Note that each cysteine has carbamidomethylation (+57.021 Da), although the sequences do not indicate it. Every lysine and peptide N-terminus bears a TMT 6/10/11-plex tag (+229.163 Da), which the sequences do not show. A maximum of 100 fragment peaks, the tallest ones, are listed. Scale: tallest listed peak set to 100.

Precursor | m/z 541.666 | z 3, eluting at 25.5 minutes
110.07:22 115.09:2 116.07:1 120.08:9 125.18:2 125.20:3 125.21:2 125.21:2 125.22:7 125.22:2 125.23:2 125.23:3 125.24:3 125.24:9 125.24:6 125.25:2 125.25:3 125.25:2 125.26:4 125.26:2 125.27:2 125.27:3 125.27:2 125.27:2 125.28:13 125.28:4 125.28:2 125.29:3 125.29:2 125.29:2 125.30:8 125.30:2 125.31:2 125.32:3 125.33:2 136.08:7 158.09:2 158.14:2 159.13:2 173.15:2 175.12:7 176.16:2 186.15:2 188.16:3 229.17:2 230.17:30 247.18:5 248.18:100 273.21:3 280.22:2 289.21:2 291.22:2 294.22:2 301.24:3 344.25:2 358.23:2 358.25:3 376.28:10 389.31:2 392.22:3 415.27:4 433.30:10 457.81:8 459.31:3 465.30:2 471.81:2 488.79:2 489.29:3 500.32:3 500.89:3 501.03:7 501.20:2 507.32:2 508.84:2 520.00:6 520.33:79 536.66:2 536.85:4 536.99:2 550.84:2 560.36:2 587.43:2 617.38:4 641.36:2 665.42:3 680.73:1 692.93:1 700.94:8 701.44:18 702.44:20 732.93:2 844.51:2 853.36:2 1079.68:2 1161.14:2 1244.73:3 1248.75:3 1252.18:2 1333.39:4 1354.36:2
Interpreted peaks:
ion	m/z
whole tag	230.17
b1 2+	294.22
b2 2+	358.25
y1	376.28
b4 2+	415.27
y2-CH4SO	459.31
b5 2+	471.81
b6 2+	500.32
p-CH4SO 3+	520.33
b7 2+	550.84
y3-CH4SO	560.36
b1	587.43
y4-CH4SO	617.38
y7-CH4SO	844.51
First choice: KQGGLGTM(ox)K
Estimated probability: 90%
Molecular formula: C62[13C]12H130N15[15N]3O19S
Calculated mass: 1621.9794 Da
Intensity explained: 26%
Cleavages seen: 7 of 8
Protein match: thioredoxin-dependent peroxiredoxin (prdx4, A0A8C5C760)

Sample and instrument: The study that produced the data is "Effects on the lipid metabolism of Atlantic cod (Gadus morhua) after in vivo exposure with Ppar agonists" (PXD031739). Material from Gadus morhua was analysed. Recorded for this sample: material: liver. Protease: trypsin. Acquisition: HCD on Q Exactive.